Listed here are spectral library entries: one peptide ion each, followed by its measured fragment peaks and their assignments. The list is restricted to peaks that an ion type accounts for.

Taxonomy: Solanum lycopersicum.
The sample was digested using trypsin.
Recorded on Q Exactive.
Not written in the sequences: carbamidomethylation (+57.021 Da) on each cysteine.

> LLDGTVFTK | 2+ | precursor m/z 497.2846
880.4709 17% y8
767.3915 62% y7
749.3814 4% y7-18
652.3652 20% y6
494.3007 4% y4
395.2285 33% y3
377.2185 3% y3-18
373.1732 10% internal-DGTV
286.1400 4% internal-LDG
274.1032 14% internal-DGT
258.1452 3% internal-GTV
256.0926 11% internal-DGT-18
249.1239 9% internal-FT
248.1603 18% y2
231.1131 3% internal-FT-18
229.1193 4% internal-LD
227.1755 18% b2
221.1276 7% internal-FT-28
201.1232 7% internal-TV
199.1805 100% a2
147.1129 25% y1
130.0863 13% y1-17
129.1025 23% y1-18
120.0811 57% immonium F
Probability: 0.99

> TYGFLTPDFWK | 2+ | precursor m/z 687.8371
1110.5531 22% y9
906.4709 6% y7
793.3903 17% y6
692.3422 40% y5
480.2597 12% y3
461.2062 3% internal-TPDF
360.1547 6% internal-PDF
333.1906 5% y2
322.1396 18% b3
318.1832 3% internal-GFL
265.1183 16% b2
237.1231 100% a2
215.1390 3% internal-LT
205.0969 3% internal-GF
177.1032 3% internal-GF-28
159.0921 4% immonium W
136.0753 18% immonium Y
130.0864 5% y1-17
129.1018 4% y1-18
120.0807 18% immonium F
Probability: 0.99

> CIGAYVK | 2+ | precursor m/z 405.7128
650.3882 6% y6
537.3044 43% y5
409.2452 11% y3
391.1978 7% internal-GAYV
384.1680 2% b4-18
331.1429 3% b3
292.1291 51% internal-GAY
274.1219 4% b2
263.1389 2% internal-YV
246.1805 24% y2
246.1270 100% a2
242.1490 2% internal-IGA
235.1443 6% internal-YV-28
235.1085 3% internal-AY
171.1130 2% internal-IG
147.1128 33% y1
136.0758 62% immonium Y
133.0432 33% a1
130.0866 26% y1-17
129.1025 53% y1-18
Probability: 0.99

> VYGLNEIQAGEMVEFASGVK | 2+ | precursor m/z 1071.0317
1708.8262 24% y16
1594.7993 19% y15
1465.7306 53% y14
1352.6495 91% y13
1335.6309 69% y13-17
1334.6367 17% y13-18
1224.5905 100% y12
1153.5591 100% y11
1135.5596 7% y11-18
1096.5295 16% y10
1078.5247 10% y10-18
967.4949 29% y9
836.4551 22% y8
789.4103 17% b7
737.3803 37% y7
676.3318 27% b6
659.3066 23% b6-17
608.3404 44% y6
547.2899 5% b5
530.2598 17% b5-17
461.2708 34% y5
448.2203 8% internal-YGLN
414.1988 23% internal-GLNE
390.2342 38% y4
357.1761 32% internal-LNE
320.1602 76% b3
303.2034 7% y3
285.1559 9% internal-GLN
263.1391 25% b2
244.0924 35% internal-NE
235.1440 25% a2
228.1341 9% internal-LN
226.0810 4% internal-NE-18
171.1128 7% internal-GL
147.1125 6% y1
136.0756 36% immonium Y
129.1015 4% y1-18
120.0809 6% immonium F
Probability: 0.99

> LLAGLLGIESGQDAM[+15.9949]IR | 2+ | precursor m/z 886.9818
1546.8082 8% y15
1305.6541 37% y12
1241.6525 47% y12-64
1192.5620 100% y11
1135.5505 7% y10
1128.5675 85% y11-64
1071.5410 9% y10-64
1022.4587 56% y9
958.4665 31% y9-64
893.4080 36% y8
829.4126 18% y8-64
806.3822 19% y7
506.2764 21% y4
468.3179 37% b5
440.3242 41% a5
355.2353 50% b4
341.2218 7% internal-GLLG
327.2401 22% a4
284.1989 10% internal-GLL
242.1508 32% internal-LAG
227.1758 34% b2
199.1810 23% a2
175.1190 20% y1
171.1139 7% internal-GL
Probability: 0.99